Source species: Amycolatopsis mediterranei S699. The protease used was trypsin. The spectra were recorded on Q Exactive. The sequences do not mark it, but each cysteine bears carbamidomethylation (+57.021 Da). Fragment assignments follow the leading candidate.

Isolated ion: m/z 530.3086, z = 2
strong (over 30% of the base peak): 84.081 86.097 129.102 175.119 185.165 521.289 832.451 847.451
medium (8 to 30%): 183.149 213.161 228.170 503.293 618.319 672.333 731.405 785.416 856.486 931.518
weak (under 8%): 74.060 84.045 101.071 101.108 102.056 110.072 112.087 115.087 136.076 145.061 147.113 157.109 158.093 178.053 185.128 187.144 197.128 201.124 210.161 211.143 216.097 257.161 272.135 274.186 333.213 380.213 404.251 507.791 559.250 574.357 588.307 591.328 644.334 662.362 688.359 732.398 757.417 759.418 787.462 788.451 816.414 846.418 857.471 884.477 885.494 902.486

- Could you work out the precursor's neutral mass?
  It comes to 1058.603 Da, via (m/z − 1.00728) × 2.

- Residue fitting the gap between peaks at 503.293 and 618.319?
  With a residue mass of 115.027, aspartate (D) matches the gap of 115.026.

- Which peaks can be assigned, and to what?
  175.119 y1+, 503.293 y4+, 618.319 y5+, 731.405 y6+, 832.451 y7+, 931.518 y8+, 228.170 b2+, 885.494 b8+, 157.109 y1-H2O+, 158.093 y1-NH3+, 210.161 b2-H2O+, 211.143 b2-NH3+, 101.108 a1+, 74.060 immonium T, 84.081 immonium K-NH3, 86.097 immonium L/I, 112.087 immonium R-NH3

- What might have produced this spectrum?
  - KVTLDINTR (prob. 0.90)
Probably co-isolated: RDETGLLVR, charge 2, m/z 529.80; its peaks: 272.135 b2+, 274.186 y2+, 559.250 b5+, 672.333 b6+, 785.416 b7+, 787.462 y7+, 884.477 b8+